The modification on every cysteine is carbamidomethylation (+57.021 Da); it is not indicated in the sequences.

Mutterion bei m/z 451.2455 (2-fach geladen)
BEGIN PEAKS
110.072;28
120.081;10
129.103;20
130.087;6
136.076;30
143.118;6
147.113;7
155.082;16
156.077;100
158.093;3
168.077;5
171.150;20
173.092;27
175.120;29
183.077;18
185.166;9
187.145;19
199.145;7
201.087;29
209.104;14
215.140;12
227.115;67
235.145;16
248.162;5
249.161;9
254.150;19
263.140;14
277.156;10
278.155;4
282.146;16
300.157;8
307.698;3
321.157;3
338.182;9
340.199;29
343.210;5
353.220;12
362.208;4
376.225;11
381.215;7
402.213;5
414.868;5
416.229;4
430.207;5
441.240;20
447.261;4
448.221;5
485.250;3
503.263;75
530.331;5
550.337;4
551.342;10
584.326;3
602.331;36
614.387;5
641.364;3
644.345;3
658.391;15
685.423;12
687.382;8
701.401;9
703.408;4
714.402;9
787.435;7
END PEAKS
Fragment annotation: 110.072 [imm. H], 136.076 [imm. Y], 156.077 [y1], 171.150 [int(VV-28)], 173.092 [a2], 183.077 [b2-18], 199.145 [int(VV)], 201.087 [b2], 209.104 [y2-18], 227.115 [y2], 235.145 [int(VY-28)], 249.161 [int(YL-28)], 263.140 [int(VY)], 277.156 [int(YL)], 282.146 [b3-18], 300.157 [b3], 340.199 [y3], 362.208 [int(VVY)], 376.225 [int(VYL)], 381.215 [b4-18], 447.261 [int(VYLA)], 485.250 [y4-18], 503.263 [y4], 602.331 [y5], 701.401 [y6]
Plausible peptides: {"EAVVYLAH": "99%"}
Elemental formula: C42H64N10O12
Precursor mass error: +6.6 ppm
Backbone bonds with an ion: 6 of 7
From protein: Pumilio homolog 3 (PUM3, Q15397)
Location: 353-360
Taxon: Homo sapiens
Observed mass: 900.476 Da
Residues whose order the peaks leave open: E1-A2

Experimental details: Sampled organism(s): Homo sapiens. Fragmentation: HCD.